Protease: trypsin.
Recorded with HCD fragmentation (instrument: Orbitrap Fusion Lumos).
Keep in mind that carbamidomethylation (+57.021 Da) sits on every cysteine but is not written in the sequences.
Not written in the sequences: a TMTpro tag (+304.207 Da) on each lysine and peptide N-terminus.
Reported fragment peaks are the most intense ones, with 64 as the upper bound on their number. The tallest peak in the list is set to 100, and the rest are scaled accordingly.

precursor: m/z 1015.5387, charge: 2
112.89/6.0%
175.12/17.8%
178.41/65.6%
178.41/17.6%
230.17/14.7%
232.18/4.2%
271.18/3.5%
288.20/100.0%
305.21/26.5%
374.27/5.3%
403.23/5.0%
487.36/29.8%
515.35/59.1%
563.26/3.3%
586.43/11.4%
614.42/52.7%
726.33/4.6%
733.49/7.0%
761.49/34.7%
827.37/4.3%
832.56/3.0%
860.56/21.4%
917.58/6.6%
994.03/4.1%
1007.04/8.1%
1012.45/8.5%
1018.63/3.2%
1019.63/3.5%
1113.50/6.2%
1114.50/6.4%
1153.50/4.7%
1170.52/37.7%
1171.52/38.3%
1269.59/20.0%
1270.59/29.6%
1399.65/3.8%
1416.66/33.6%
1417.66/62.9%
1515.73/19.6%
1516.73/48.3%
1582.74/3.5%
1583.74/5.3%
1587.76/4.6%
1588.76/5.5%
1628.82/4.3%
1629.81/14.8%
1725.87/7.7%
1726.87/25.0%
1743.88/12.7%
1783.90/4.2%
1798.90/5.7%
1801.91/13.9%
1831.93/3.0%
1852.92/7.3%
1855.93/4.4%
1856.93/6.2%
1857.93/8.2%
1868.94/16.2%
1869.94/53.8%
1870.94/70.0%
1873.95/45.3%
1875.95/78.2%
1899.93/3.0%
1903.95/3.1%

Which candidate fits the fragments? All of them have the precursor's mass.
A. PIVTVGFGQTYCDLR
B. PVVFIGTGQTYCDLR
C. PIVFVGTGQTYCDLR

The answer is C. b and y ions that find a matching peak: 14 for A, 14 for B and 19 for C.

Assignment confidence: very strong
Peaks accounted for: y1 at 175.12 | y2-NH3 at 271.18 | y2 at 288.20 | intact tag at 305.21 | a1 at 374.27 | y3 at 403.23 | a2 at 487.36 | b2 at 515.35 | y4 at 563.26 | a3 at 586.43 | b3 at 614.42 | y5 at 726.33 | a4 at 733.49 | b4 at 761.49 | y6 at 827.37 | a5 at 832.56 | b5 at 860.56 | b6 at 917.58 | p-NH3 2+ at 1007.04 | y8 at 1012.45 | b7 at 1018.63 | b7 M+1 at 1019.63 | y9 at 1113.50 | y9 M+1 at 1114.50 | y10-NH3 at 1153.50 | y10 at 1170.52 | y10 M+1 at 1171.52 | y11 at 1269.59 | y11 M+1 at 1270.59 | y12 at 1416.66 | y13 at 1515.73 | y14 at 1628.82